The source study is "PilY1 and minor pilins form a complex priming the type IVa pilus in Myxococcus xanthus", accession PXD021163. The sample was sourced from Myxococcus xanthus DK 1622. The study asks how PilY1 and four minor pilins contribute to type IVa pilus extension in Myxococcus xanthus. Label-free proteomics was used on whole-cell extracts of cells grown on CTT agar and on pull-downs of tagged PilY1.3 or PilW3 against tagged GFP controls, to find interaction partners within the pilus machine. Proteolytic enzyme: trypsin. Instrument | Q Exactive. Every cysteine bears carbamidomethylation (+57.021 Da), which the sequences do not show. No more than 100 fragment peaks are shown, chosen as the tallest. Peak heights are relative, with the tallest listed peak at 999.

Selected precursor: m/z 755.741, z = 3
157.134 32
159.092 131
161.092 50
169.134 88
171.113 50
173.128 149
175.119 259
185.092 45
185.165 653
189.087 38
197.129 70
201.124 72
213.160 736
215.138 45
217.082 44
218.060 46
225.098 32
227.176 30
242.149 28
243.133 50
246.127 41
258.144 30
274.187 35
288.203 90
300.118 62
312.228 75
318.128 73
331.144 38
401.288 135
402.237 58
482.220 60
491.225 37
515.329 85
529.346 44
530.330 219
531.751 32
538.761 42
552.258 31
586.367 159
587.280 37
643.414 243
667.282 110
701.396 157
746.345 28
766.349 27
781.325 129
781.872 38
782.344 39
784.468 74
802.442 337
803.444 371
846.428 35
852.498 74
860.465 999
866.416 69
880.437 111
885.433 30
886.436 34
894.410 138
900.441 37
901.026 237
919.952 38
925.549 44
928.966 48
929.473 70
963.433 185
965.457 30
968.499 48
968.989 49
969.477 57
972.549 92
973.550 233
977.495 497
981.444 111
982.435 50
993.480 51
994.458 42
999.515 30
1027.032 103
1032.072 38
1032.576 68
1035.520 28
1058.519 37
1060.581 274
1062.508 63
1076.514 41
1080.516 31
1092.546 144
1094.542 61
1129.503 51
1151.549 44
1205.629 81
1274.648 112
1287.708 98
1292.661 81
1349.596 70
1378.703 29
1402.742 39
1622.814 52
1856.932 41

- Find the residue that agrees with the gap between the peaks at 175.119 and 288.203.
  Gap 113.084: leucine or isoleucine (L/I), residue mass 113.084.

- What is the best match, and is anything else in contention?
  LVVPPHGYDGGLSLGCLELLR, secure

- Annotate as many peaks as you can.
  169.134	internal VP-CO
171.113	internal GL
173.128	internal LS-CO
175.119	y1
185.165	a2
197.129	internal VP
201.124	internal LS
213.160	b2
215.138	internal LE-CO
218.060	internal GC
227.176	internal LL
243.133	internal LE
258.144	internal GLS
288.203	y2
312.228	b3
331.144	internal LGC
401.288	y3
530.330	y4
552.258	internal PPHGY
643.414	y5
667.282	internal PPHGYD
803.444	y6
860.465	y7
880.437	y16++
928.966	y17++
929.473	y17++ 13C
968.499	y18-H2O++
968.989	y18-NH3++
973.550	y8
977.495	y18++
1027.032	y19++
1035.520	b10
1060.581	y9
1092.546	b11
1205.629	b12
1274.648	b13-H2O
1287.708	y12
1292.661	b13
1402.742	y13
1856.932	y17